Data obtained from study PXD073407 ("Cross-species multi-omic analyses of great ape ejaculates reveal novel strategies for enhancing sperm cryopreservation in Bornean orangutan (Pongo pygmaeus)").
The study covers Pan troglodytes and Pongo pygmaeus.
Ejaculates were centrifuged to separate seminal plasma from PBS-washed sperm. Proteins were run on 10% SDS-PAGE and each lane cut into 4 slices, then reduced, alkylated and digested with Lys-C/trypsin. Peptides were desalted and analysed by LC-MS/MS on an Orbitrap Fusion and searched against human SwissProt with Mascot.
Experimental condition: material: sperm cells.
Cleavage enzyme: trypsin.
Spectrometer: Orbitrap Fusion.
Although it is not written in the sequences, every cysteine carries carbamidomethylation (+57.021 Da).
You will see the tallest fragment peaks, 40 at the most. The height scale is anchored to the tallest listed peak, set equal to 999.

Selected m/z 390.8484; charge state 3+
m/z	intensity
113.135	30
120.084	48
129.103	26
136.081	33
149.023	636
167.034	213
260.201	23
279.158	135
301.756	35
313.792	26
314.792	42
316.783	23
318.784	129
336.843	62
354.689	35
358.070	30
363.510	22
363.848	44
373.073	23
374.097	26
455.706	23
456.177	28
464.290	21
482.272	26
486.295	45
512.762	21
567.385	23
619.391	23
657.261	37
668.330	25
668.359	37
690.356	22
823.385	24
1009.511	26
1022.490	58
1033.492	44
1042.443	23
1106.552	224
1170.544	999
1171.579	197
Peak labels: y1-H2O+ 129.103 | y2+ 260.201 | y8++ 455.706 | y4+ 486.295 | y7+ 823.385 | p+ 1170.544
Matches:
  M[Oxidation]ISDAIPELK and a calcium ion in place of two protons (+37.947 Da), position not fixed by the fragments (0.40)